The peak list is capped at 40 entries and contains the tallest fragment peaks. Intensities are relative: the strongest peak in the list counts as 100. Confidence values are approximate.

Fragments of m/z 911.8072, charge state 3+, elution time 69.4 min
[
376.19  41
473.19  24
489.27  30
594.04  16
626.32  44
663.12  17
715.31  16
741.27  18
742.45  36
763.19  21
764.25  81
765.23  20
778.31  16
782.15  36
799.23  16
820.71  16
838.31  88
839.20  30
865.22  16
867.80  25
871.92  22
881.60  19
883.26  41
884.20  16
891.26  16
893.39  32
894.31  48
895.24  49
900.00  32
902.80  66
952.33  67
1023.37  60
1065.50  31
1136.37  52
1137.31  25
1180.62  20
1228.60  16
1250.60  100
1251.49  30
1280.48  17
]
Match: (tmt)-DNYC(cam)LQINPASYINPDHLK(tmt)
Match confidence: 99%
PTMs: a TMT 6/10/11-plex tag on the N-terminus, carbamidomethylation on C4 and a TMT 6/10/11-plex tag on K19 | Formula: C116[13C]8H191N29[15N]2O36S | Calculated monoisotopic mass: 2732.3998 Da | Error: -0.0 ppm | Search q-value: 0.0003 | From protein: E3 ubiquitin-protein ligase Itchy homolog (ITCH, Q96J02) | Position in protein: 618-636 | Species: Homo sapiens
Interpreted peaks: b8 at 1250.60 | y5 at 838.31 | b4-H2O at 764.25 | y6 at 952.33 | b6 at 1023.37 | b7 at 1136.37 | b5 at 895.24 | y3 at 626.32 | y1 at 376.19 | y11²⁺ at 742.45 | b4 at 782.15 | y7 at 1065.50 | y5 isotope at 839.20 | y2 at 489.27 | b8 isotope at 1251.49 | b7 isotope at 1137.31 | y4 at 741.27 | y12²⁺ at 799.23 | y8 at 1228.60 | b13²⁺ at 891.26

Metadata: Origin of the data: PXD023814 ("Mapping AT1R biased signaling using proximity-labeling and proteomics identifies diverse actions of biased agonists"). Taxon: Homo sapiens. Sample details: material: cells (streptavidin-enriched proximity-labeled proteins); genotype: doxycycline-inducible AT1R-APEX overexpression; extract: biotin-streptavidin enrichment; method: TMT multiplexed labeling, Orbitrap. Digestion protease: trypsin. The data were collected using CID fragmentation. Fragment tolerance: 0.5 m/z.